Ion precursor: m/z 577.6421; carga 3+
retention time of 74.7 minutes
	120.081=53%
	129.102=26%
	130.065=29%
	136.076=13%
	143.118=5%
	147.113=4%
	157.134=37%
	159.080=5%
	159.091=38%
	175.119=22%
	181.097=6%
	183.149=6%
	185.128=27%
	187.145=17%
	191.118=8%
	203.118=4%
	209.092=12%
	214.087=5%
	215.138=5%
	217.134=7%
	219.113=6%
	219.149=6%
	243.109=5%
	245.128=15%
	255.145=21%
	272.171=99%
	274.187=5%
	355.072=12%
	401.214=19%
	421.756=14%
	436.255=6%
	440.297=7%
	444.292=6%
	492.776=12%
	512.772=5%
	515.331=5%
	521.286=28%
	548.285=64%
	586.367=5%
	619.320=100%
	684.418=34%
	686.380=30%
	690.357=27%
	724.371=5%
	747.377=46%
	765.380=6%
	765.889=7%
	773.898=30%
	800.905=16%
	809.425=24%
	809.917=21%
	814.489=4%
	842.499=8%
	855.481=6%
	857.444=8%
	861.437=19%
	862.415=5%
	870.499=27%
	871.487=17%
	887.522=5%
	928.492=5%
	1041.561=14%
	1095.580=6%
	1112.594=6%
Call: LAVRPFWNGAAFEPR
Probability correct: 0.99
PTMs: none; Formula: C82H119N23O19; Theoretical neutral mass: 1729.9053 Da; Precursor mass error: -0.5 ppm; Bonds covered: 13 of 14; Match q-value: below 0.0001; Observed mass: 1729.904 Da
Labelled peaks: y5 619.320, y2 272.171, y4 548.285, imm F 120.081, y7 747.377, imm W 159.091, a2 157.134, b6 684.418, y13^2 773.898, b9^2 521.286, y6 690.357, b7 870.499, b2 185.128, y14^2 809.425, y1 175.119, y2-NH3 255.145, y3 401.214, y14-NH3^2 800.905, int(PF) 245.128, b9 1041.561, b8^2 492.776, a7 842.499, int(AF-CO) 191.118, b4 440.297, int(PF-CO) 217.134, y13-NH3^2 M+1 765.889, int(AF) 219.113, b10-NH3 1095.580, b10 1112.594, y13-NH3^2 765.380, b9-NH3^2 512.772, int(NGA) 243.109, y12^2 724.371

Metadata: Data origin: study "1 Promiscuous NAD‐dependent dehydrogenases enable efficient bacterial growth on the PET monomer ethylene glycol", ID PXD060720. Sample origin: Paracoccus denitrificans SD1. Conditions of this sample: material: cells. Proteins were digested with trypsin. Precursors were fragmented using HCD; instrument: Orbitrap Exploris 480.